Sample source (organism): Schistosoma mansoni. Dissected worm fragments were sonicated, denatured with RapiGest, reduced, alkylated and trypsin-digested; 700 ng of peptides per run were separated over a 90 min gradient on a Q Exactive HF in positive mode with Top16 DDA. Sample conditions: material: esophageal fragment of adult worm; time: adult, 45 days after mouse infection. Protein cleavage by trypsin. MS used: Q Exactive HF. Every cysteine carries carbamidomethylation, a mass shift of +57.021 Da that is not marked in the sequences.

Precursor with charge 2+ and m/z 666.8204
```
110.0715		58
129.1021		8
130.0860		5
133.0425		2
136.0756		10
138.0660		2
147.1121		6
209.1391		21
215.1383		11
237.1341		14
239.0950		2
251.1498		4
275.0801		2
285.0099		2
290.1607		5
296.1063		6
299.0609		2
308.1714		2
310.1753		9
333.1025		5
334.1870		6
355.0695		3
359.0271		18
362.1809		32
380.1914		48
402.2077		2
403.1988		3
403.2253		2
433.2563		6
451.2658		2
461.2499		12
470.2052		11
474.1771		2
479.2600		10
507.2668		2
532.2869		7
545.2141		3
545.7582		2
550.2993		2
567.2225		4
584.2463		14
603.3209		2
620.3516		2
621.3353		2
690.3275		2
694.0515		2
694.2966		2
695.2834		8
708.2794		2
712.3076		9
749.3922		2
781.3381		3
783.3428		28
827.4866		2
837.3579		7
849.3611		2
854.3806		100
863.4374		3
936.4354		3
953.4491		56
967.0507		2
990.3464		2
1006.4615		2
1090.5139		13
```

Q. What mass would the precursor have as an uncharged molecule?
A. By the relation M = (m/z − 1.00728) × 2, M is 1331.626 Da.

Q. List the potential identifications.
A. EIHVAAQNCYK
Reliability: high

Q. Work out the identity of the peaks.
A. 110.0715 (Imm-H), 129.1021 (y1-H2O), 130.0860 (y1-NH3), 133.0425 (Imm-C(cam)), 136.0756 (Imm-Y), 147.1121 (y1), 209.1391 (int HV-CO), 215.1383 (a2), 237.1341 (int HV), 251.1498 (int IH), 275.0801 (int NC), 308.1714 (int HVA), 310.1753 (y2), 362.1809 (b3-H2O), 380.1914 (b3), 451.2658 (a4), 461.2499 (b4-H2O), 470.2052 (y3), 474.1771 (int AQNC), 479.2600 (b4), 532.2869 (b5-H2O), 545.7582 (y9++), 550.2993 (b5), 567.2225 (y4-NH3), 584.2463 (y4), 603.3209 (b6-H2O), 621.3353 (b6), 695.2834 (y5-NH3), 712.3076 (y5), 749.3922 (b7), 783.3428 (y6), 837.3579 (y7-NH3), 854.3806 (y7), 863.4374 (b8), 953.4491 (y8), 1090.5139 (y9)

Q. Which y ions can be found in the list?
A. y1, y2, y3, y4, y5, y6, y7, y8 and y9.

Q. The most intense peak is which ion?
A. Ion: y7. m/z: 854.3806. Corresponds to the last 7 residues (AAQNCYK), charge 1+.